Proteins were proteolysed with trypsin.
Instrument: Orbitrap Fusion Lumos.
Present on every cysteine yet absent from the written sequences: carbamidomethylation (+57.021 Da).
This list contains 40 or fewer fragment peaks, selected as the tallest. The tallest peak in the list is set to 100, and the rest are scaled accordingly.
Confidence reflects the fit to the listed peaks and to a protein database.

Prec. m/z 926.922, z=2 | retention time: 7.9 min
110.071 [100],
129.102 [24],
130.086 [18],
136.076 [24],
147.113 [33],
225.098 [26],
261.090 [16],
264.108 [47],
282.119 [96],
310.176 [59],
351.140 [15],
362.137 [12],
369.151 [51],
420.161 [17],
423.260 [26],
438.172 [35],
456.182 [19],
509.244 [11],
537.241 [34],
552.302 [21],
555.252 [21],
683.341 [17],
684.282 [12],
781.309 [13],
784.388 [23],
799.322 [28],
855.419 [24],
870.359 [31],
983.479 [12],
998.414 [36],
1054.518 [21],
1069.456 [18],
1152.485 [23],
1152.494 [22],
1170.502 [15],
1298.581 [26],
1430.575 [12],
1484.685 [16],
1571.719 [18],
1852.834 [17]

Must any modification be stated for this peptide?
No, none.

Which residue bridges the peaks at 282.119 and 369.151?
Observed 87.032, residue mass 87.032, matched to serine (S).

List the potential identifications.
SGHSSVEDAQATMELYK
How sure: 99%

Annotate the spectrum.
immonium H at 110.071; y1-H2O at 129.102; y1-NH3 at 130.086; immonium Y at 136.076; y1 at 147.113; internal HS at 225.098; internal ME at 261.090; b3-H2O at 264.108; b3 at 282.119; y2 at 310.176; b4-H2O at 351.140; internal TME at 362.137; b4 at 369.151; y3 at 423.260; b5-H2O at 438.172; b5 at 456.182; b6-H2O at 537.241; y4 at 552.302; b6 at 555.252; y5 at 683.341; b8-H2O at 781.309; y6 at 784.388; b8 at 799.322; y7 at 855.419; b9 at 870.359; y8 at 983.479; b10 at 998.414; y9 at 1054.518; b11 at 1069.456; b12-H2O at 1152.494; b12 at 1170.502; y11 at 1298.581; b14 at 1430.575; y13 at 1484.685; y14 at 1571.719; prec at 1852.834

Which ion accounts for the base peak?
m/z 110.071: immonium H, the immonium ion of histidine.

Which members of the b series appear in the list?
b3, b4, b5, b6, b8, b9, b10, b11, b12 and b14.

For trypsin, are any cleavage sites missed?
Zero missed sites.

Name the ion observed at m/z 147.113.
What appears at m/z 147.113 is y1, namely the last residue (K), charge 1+.